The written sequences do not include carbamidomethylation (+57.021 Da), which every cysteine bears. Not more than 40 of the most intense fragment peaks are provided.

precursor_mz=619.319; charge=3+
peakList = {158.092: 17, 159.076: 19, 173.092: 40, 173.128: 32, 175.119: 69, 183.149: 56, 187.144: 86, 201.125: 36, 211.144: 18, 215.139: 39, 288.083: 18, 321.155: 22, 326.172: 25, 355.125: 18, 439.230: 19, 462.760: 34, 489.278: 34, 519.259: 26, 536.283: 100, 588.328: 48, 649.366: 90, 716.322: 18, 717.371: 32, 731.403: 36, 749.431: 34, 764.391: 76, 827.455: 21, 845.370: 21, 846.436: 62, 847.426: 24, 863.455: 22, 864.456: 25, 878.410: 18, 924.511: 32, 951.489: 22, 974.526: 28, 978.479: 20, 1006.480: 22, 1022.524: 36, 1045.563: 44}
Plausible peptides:
- AEPLDDGIAKDIESGAVR - fairly confident
Intensity explained: 26%
Bonds covered: 6 of 17
Peptide ends: one end was not made by the enzyme
Marked peaks:
- 158.092: y1-NH3
- 173.092: a2
- 175.119: y1
- 288.083: DDG internal
- 326.172: PLD internal
- 489.278: y5
- 731.403: y7
- 846.436: y8
- 974.526: y9
- 1045.563: y10

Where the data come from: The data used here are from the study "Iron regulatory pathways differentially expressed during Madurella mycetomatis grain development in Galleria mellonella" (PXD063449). The sample was taken from Madurella mycetomatis. Sample details: strain: MM55; material: mycelia; treatment: iron limitation; time: 7 days; medium: iron-deplete yeast nitrogen base with glucose and glutamine, pH 6.5; extract: SDS lysate, FASP tryptic digest. Enzymatic digestion was performed using trypsin. Acquired on Q Exactive with HCD.